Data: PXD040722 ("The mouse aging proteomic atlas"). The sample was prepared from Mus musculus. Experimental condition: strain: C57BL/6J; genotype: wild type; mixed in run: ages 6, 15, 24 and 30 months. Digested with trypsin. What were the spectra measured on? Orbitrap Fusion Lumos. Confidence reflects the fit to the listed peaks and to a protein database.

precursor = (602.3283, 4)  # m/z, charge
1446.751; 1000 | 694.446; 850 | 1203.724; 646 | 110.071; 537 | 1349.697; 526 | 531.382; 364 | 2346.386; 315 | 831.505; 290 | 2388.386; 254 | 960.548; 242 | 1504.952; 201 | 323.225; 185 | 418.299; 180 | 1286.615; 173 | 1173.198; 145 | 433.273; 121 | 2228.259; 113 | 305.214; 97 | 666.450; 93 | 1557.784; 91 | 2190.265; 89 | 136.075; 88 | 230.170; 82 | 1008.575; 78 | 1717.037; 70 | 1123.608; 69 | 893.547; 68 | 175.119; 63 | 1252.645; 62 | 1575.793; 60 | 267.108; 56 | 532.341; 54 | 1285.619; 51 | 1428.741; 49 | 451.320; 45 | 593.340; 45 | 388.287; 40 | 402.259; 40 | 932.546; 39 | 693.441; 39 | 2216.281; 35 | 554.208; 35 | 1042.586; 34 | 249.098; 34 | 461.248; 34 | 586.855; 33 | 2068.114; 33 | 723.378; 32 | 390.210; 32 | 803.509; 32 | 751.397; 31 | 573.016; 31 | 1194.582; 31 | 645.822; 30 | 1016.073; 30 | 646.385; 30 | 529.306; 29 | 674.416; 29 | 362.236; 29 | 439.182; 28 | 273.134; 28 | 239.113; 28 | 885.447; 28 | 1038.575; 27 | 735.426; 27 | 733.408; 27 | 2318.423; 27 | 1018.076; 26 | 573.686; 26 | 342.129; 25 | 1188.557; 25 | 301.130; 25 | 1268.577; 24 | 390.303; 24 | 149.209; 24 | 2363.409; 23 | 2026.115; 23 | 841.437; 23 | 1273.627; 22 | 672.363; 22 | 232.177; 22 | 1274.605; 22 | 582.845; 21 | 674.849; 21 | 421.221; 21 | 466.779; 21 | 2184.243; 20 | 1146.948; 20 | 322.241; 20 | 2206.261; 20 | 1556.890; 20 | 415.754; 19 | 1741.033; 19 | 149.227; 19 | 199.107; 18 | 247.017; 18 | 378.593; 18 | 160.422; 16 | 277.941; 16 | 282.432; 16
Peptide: [TMTpro]-LLYHEPPEDDK[TMTpro]ASQR
Match probability: 99%
Other possibilities: n/a
Molecular formula: C94[13C]14H170N24[15N]4O33
Monoisotopic mass: 2405.2836 Da
Mass error: +0.2 ppm
Share of listed intensity explained: 58%
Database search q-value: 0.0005
Organism: Mus musculus
Neutral mass: 2405.284 Da
Residues the ladder does not order: S13-Q14
Peak assignments:
1446.751,y10
694.446,b3
110.071,imm H
1349.697,y9
531.382,b2
831.505,b4
960.548,b5
418.299,b1
305.214,intact tag
666.450,a3
1557.784,y11-H2O
136.075,imm Y
1008.575,y6
1123.608,y7
893.547,y5
175.119,y1
1252.645,y8
1575.793,y11
267.108,int HE
1428.741,y10-H2O
932.546,a5
554.208,int PPEDD
249.098,int HE-H2O
461.248,y4
390.210,y3
803.509,a4
529.306,b6++
439.182,int PPED
273.134,int YH-CO
239.113,int HE-CO
342.129,int PED
301.130,int YH
390.303,a1